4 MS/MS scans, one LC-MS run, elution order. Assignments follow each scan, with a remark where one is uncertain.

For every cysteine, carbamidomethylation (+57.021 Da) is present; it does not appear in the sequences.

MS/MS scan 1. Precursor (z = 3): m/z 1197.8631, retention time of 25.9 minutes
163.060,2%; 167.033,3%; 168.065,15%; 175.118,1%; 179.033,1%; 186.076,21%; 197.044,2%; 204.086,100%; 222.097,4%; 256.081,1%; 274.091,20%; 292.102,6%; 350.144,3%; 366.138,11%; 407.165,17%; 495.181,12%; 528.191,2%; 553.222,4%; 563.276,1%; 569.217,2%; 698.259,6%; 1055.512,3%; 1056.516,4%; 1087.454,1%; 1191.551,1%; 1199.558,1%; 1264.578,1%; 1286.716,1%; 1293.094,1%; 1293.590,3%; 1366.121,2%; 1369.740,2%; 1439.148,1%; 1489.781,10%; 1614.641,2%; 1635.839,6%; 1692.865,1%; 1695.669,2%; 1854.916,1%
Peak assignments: nothing assigned
Interpretation: unidentified

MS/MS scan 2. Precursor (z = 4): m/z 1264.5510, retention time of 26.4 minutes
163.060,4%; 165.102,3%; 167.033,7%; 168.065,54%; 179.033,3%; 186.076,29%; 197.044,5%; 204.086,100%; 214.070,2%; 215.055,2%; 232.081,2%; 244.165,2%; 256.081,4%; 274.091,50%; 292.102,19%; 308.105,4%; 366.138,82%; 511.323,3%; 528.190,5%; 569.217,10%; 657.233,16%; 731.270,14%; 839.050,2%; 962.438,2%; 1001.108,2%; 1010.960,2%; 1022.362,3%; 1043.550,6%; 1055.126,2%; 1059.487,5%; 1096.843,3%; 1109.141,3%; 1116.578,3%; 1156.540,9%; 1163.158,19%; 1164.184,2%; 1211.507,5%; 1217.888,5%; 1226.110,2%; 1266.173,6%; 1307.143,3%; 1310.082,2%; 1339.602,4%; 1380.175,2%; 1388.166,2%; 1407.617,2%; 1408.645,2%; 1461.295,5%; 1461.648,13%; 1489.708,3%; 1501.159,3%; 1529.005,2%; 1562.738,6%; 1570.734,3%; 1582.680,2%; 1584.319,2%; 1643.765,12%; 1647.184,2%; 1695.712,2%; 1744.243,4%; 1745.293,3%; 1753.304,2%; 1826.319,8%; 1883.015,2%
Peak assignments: nothing assigned
Interpretation: not identified

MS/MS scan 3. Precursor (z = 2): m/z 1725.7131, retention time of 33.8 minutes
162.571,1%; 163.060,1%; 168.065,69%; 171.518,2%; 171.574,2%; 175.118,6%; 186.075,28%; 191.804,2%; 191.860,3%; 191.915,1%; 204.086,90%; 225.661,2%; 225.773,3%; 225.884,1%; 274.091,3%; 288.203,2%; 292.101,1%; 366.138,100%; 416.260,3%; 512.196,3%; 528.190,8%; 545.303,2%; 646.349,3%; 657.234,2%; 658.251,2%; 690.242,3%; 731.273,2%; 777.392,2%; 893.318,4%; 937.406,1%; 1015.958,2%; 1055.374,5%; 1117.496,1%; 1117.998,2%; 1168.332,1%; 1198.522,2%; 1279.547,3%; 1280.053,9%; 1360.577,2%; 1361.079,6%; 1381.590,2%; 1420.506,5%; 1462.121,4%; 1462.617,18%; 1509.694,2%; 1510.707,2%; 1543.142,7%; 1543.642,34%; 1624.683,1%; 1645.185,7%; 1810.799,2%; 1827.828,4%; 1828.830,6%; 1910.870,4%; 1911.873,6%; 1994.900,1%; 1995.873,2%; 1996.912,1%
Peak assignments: [(175.12, "y1 +R"), (288.20, "y2 +I"), (416.26, "y3 +Q"), (545.30, "y4 +E"), (646.35, "y5 +T"), (777.39, "y6 +M"), (937.41, "b9"), (168.07, "oxonium HexNAc-2H2O"), (186.08, "oxonium HexNAc-H2O"), (204.09, "oxonium HexNAc"), (366.14, "oxonium HexHexNAc"), (528.19, "oxonium Hex2HexNAc"), (1015.96, "Y1++"), (1117.50, "Y2++"), (1198.52, "Y3++"), (1279.55, "Y4++"), (1360.58, "Y5++"), (1827.83, "Y0"), (1118.00, "Y2++ isotope"), (1280.05, "Y4++ isotope"), (1361.08, "Y5++ isotope"), (1828.83, "Y0 isotope")]
Interpretation: GTFTDCALANMTEQIR carrying about 1623 Da of N-glycan of unsettled composition, probability 0.90

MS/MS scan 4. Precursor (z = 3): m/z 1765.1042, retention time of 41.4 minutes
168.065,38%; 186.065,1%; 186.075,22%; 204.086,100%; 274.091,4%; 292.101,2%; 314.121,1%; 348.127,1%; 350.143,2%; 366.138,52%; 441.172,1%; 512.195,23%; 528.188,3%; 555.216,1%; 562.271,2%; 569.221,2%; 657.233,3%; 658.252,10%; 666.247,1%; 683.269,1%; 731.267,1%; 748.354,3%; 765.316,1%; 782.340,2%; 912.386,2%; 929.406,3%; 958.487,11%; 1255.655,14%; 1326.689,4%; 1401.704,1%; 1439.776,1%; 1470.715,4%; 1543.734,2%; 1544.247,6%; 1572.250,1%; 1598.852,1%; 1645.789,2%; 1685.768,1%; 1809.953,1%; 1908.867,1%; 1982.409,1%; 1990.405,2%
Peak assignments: [(562.27, "y5"), (748.35, "y6 +W"), (958.49, "y8 +PI"), (1255.66, "y11 +PSI"), (1326.69, "y12 +A"), (1439.78, "y13 +L"), (555.22, "b5"), (683.27, "b6 +Q"), (782.34, "b7 +V"), (929.41, "b8 +F"), (666.25, "b6-NH3"), (765.32, "b7-NH3"), (912.39, "b8-NH3"), (168.07, "oxonium HexNAc-2H2O"), (186.08, "oxonium HexNAc-H2O"), (204.09, "oxonium HexNAc"), (274.09, "oxonium NeuAc-H2O"), (292.10, "oxonium NeuAc"), (366.14, "oxonium HexHexNAc"), (512.20, "oxonium HexHexNAcFuc"), (528.19, "oxonium Hex2HexNAc"), (657.23, "oxonium HexHexNAcNeuAc"), (1470.72, "Y1++"), (1543.73, "Y1+Fuc++"), (1572.25, "Y2++"), (441.17, "int PNND"), (1544.25, "Y1+Fuc++ isotope")]
Interpretation: NPNNDQVFPN[Glycan:HexNAc5Hex5Fuc1NeuAc2]GTLAPSIPIWGGSWR at M+2, probability 0.90
Theoretical neutral mass: 5290.2506 Da

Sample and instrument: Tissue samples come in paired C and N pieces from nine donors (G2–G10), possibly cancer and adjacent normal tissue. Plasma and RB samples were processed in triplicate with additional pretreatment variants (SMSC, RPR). Digestion: trypsin. Dissociation method: HCD.